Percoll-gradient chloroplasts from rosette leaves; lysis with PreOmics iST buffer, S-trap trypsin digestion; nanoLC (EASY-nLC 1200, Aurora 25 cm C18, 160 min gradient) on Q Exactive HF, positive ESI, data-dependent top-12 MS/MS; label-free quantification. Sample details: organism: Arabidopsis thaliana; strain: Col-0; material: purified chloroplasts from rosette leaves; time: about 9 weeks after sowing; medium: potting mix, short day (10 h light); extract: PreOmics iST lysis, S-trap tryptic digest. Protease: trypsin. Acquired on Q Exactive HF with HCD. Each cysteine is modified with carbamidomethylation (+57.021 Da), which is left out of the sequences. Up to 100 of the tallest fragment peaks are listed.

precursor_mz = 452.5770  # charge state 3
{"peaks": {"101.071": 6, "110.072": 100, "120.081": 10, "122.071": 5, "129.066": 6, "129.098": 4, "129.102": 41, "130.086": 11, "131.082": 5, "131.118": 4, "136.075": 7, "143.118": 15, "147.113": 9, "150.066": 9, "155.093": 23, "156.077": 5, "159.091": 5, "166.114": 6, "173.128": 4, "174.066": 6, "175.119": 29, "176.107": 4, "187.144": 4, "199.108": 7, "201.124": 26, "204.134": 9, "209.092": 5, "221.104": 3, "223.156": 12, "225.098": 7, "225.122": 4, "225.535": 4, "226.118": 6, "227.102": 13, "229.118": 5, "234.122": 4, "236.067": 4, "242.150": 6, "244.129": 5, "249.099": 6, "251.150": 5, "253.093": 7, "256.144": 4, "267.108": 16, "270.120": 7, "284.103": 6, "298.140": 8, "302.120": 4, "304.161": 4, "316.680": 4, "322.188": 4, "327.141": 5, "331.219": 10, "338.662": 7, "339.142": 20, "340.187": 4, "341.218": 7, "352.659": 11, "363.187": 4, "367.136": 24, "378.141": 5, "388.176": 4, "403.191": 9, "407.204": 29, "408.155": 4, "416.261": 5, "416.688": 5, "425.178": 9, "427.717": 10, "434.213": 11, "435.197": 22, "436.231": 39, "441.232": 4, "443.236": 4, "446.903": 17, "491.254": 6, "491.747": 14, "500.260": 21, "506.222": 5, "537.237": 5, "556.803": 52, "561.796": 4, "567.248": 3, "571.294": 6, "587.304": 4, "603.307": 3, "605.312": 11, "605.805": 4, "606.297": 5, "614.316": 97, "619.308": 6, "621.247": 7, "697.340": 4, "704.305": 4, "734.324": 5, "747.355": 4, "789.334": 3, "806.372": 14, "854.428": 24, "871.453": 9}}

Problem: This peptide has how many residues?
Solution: It contains 10 residues.

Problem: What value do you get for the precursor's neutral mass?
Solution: 1354.709 Da, found by subtracting 1.00728 from the m/z and multiplying the difference by 3.

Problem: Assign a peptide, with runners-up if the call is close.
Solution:
* KDIQPWQERR, probability 0.99

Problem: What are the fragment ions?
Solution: 101.071 [imm. Q], 159.091 [imm. W], 166.114 [y2++], 175.119 [y1], 226.118 [b2-H2O], 227.102 [b2-NH3], 244.129 [b2], 331.219 [y2], 340.187 [b3-NH3], 427.717 [y6-NH3++], 436.231 [y6++], 443.236 [y3-NH3], 446.903 [p-NH3+++], 491.254 [y7-H2O++], 491.747 [y7-NH3++], 500.260 [y7++], 556.803 [y8++], 571.294 [y4-NH3], 605.312 [y9-H2O++], 605.805 [y9-NH3++], 614.316 [y9++], 697.340 [int. PWQER], 854.428 [y6-NH3], 871.453 [y6]

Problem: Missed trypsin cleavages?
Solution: 2 missed, following K1 and R9.

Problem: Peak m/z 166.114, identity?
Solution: The ion y2++ gives the peak at m/z 166.114; it corresponds to the last 2 residues (RR), charge 2+.

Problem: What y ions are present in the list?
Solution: y1, y2, y6, y7, y8 and y9.

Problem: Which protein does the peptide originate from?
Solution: Photosystem II CP43 reaction center protein (psbC, P56778, Arabidopsis thaliana), residues 382 to 391 (shared; other genes: 3).